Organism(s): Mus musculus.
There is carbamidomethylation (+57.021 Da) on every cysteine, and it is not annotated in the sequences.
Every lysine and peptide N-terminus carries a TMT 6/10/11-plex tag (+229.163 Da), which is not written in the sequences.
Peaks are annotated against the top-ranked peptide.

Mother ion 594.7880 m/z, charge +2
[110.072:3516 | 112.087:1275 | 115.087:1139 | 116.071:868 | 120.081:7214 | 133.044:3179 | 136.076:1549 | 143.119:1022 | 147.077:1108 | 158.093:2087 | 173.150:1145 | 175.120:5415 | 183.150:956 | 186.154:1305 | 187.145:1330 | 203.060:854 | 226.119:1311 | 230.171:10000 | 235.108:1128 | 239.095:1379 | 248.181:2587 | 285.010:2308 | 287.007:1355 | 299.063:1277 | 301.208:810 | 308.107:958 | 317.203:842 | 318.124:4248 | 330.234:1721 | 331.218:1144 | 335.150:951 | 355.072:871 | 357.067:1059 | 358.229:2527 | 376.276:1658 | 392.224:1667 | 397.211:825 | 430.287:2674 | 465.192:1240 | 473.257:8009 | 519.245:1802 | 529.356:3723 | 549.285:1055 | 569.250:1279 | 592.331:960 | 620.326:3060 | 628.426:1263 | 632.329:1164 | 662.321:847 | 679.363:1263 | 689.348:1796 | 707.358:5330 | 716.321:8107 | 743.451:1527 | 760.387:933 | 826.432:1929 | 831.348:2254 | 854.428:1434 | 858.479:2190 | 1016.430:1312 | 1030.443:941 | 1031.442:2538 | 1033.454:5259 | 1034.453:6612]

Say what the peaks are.
175.120 is y1; 335.150 is y2; 569.250 is y4; 716.321 is y5; 831.348 is y6; 358.229 is b1; 473.257 is b2; 620.326 is b3; 707.358 is b4; 854.428 is b5; 158.093 is y1-NH3; 318.124 is y2-NH3; 465.192 is y3-NH3; 689.348 is b4-H2O; 330.234 is a1; 592.331 is a3; 679.363 is a4; 826.432 is a5; 112.087 is immonium R-NH3; 120.081 is immonium F; 133.044 is immonium C(cam); 230.171 is whole tag

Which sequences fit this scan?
{"QN(deam)FSFCR": "99%"}